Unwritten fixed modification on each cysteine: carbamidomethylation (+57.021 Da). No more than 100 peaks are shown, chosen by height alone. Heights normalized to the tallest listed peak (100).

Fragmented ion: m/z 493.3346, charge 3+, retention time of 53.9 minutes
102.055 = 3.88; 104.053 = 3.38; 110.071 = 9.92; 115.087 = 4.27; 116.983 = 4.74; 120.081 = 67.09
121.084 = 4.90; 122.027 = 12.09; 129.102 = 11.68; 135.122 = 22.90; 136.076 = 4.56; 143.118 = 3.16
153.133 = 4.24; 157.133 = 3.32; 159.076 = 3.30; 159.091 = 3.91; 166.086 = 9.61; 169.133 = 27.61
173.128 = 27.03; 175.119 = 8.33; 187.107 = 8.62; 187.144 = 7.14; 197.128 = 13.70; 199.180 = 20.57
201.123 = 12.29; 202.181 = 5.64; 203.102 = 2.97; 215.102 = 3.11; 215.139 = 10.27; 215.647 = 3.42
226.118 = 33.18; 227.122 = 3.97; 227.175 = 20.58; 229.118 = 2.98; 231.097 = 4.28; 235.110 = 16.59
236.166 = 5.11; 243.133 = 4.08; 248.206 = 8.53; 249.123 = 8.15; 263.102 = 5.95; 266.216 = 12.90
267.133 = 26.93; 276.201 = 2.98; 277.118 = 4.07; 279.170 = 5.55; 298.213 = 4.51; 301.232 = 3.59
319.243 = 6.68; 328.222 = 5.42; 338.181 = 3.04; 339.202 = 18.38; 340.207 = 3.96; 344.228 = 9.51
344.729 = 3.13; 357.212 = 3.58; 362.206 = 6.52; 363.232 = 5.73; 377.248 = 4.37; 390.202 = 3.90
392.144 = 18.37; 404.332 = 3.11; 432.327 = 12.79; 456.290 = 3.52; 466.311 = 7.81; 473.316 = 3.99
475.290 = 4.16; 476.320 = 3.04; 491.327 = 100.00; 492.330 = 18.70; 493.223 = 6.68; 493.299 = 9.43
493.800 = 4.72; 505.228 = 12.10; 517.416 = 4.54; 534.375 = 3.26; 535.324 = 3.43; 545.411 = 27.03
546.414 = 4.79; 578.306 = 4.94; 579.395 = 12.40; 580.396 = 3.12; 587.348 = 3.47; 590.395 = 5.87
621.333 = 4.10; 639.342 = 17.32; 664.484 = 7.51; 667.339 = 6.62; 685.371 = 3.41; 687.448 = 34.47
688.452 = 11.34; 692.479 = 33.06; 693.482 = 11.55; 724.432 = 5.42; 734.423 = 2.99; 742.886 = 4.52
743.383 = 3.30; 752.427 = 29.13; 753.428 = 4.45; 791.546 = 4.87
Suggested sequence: K[Label:13C(6)]AIIIFVPVPQLK[Label:13C(6)], 99%
Modifications: a heavy SILAC label on K1 and a heavy SILAC label on K13
Share of listed intensity explained: 44%
Cleavages seen: 9 of 12
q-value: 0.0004
Organism: Mus musculus
Precursor neutral mass: 1476.982 Da
Explained peaks:
491.327,y4
120.081,Imm-F
687.448,y6
692.479,b6
545.411,b5
135.122,y1-H2O
492.330,y4 iso1
339.202,internal PQL
266.216,y2
432.327,b4
693.482,b6 iso1
688.452,y6 iso1
344.228,y6^2
248.206,y2-H2O
664.484,a6
319.243,b3
590.395,y5
121.084,Imm-F iso1
791.546,b7
546.414,b5 iso1
517.416,a5
298.213,internal AII
377.248,y3-NH3
153.133,y1
473.316,y4-H2O
340.207,internal PQL iso1
301.232,b3-H2O
535.324,internal PVPQL
344.729,y6^2 iso1
404.332,a4

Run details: Organism of origin: Mus musculus. Male mice were fed a heavy-lysine SILAC diet for 3-week pulses at different ages (weaning to 7 weeks, with or without a 3-week light chase; 12–15 weeks; 42–45 weeks). The study measured new protein incorporation into cartilage, bone, skin and plasma to follow proteome turnover during skeletal growth and ageing. Experimental condition: treatment: pulsed SILAC heavy lysine diet. Digestion: trypsin. MS2 fragmentation method: HCD.